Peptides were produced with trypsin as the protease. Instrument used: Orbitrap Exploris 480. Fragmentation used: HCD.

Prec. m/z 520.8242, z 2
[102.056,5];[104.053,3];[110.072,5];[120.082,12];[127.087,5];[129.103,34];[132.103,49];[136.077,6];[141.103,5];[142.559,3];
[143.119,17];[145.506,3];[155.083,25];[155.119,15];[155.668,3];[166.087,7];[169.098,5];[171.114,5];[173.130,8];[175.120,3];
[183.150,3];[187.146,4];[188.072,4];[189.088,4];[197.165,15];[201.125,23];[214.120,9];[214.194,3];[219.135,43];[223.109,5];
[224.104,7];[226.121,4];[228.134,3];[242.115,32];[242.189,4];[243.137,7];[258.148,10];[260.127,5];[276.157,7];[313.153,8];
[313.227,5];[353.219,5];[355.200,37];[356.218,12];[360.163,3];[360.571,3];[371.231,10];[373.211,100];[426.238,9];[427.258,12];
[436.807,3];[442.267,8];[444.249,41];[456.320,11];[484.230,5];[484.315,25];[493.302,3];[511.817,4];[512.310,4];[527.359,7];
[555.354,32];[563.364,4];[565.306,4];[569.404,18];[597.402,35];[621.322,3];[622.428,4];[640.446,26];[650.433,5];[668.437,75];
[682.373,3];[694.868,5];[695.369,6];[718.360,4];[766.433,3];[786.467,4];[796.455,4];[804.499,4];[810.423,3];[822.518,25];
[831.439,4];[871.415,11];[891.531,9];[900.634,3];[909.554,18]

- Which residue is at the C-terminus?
  L/I = leucine or isoleucine.

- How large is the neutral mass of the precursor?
  1039.634 Da, i.e. (m/z − 1.00728) × 2.

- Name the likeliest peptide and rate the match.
    KIEIIAPGSL: firm

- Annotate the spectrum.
  E immonium 102.056, int. PG-CO 127.087, y1 132.103, int. AP-CO 141.103, int. PG 155.083, int. AP 169.098, y2-H2O 201.125, a2 214.194, y2 219.135, int. PGS-H2O 224.104, int. APG 226.121, int. PGS 242.115, b2 242.189, int. IE 243.137, y3-H2O 258.148, y3 276.157, int. APGS 313.153, b3-H2O 353.219, y4-H2O 355.200, int. IEI 356.218, b3 371.231, y4 373.211, y5-H2O 426.238, int. EIIA 427.258, y5 444.249, a4 456.320, b4 484.315, precursor-H2O^2+ 511.817, precursor-NH3^2+ 512.310, a5 569.404, b5 597.402, a6 640.446, b6-H2O 650.433, b6 668.437, b8-H2O 804.499, b8 822.518, b9-H2O 891.531, b9 909.554